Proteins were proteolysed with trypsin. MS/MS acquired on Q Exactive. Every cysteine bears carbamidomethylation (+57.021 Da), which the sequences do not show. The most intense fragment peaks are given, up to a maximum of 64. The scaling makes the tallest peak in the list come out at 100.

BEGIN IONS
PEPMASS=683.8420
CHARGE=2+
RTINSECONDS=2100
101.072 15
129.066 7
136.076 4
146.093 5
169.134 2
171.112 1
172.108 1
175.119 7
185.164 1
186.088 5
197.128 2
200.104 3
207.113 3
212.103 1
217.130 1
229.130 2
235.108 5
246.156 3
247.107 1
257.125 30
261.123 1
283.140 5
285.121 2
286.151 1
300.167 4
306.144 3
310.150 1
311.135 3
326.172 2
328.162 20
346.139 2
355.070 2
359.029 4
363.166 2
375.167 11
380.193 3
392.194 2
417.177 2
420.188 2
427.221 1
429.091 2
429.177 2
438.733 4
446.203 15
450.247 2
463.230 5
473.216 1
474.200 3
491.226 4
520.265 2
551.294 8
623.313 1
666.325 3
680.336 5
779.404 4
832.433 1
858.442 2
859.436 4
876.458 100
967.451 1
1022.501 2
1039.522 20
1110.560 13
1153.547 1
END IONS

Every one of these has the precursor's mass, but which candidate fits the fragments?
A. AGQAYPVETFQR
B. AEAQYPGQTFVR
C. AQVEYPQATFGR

Answer: A (AGQAYPVETFQR).

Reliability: 99%
Fragment assignments: 101.072 is a2; 129.066 is b2; 136.076 is Imm-Y; 169.134 is int PV-CO; 172.108 is int QA-CO; 175.119 is y1; 186.088 is int GQ; 197.128 is int PV; 200.104 is int QA; 207.113 is int AY-CO; 229.130 is a3; 235.108 is int AY; 257.125 is b3; 261.123 is int YP; 286.151 is y2-NH3; 300.167 is a4; 310.150 is b4-H2O; 311.135 is b4-NH3; 326.172 is int PVE; 328.162 is b4; 363.166 is int QAY; 420.188 is int GQAY; 427.221 is int PVET; 438.733 is y7^2+; 450.247 is y3; 463.230 is a5; 473.216 is b5-H2O; 474.200 is b5-NH3; 491.226 is b5; 520.265 is y8^2+; 551.294 is y4; 680.336 is y5; 779.404 is y6; 858.442 is y7-H2O; 859.436 is y7-NH3; 876.458 is y7; 1022.501 is y8-NH3; 1039.522 is y8; 1110.560 is y9